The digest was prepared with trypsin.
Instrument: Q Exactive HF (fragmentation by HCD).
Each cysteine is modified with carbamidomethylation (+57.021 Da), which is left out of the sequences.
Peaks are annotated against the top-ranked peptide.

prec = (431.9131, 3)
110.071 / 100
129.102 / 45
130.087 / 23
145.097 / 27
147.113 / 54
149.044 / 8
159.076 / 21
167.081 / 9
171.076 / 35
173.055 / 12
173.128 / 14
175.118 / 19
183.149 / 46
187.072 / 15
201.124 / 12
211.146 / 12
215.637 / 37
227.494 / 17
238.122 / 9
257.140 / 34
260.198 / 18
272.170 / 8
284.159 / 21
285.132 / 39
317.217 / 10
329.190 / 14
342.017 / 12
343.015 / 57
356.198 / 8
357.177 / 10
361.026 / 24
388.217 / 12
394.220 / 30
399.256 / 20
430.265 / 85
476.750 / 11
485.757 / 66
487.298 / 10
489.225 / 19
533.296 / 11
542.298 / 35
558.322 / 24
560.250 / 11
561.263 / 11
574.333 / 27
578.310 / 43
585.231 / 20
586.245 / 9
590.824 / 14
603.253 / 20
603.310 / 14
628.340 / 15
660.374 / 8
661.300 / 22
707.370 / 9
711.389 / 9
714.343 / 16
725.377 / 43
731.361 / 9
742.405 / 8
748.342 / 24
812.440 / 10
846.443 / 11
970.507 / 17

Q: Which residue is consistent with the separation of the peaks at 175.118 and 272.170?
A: gap=97.052; residue=proline (P); residue mass=97.053

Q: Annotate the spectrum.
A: [(175.118, "y1 +R"), (272.170, "y2 +P"), (487.298, "y4 +SK"), (574.333, "y5 +S"), (711.389, "y6 +H"), (356.198, "y6²⁺"), (812.440, "y7 +T"), (970.507, "y9 +SA"), (485.757, "y9²⁺"), (542.298, "y10²⁺ +I"), (590.824, "y11²⁺ +P"), (394.220, "y11³⁺"), (211.146, "b2 +LP"), (476.750, "y9-H2O²⁺"), (533.296, "y10-H2O²⁺"), (183.149, "a2"), (110.071, "immonium H")]

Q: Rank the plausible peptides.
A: LPISATHSSKPR [99%]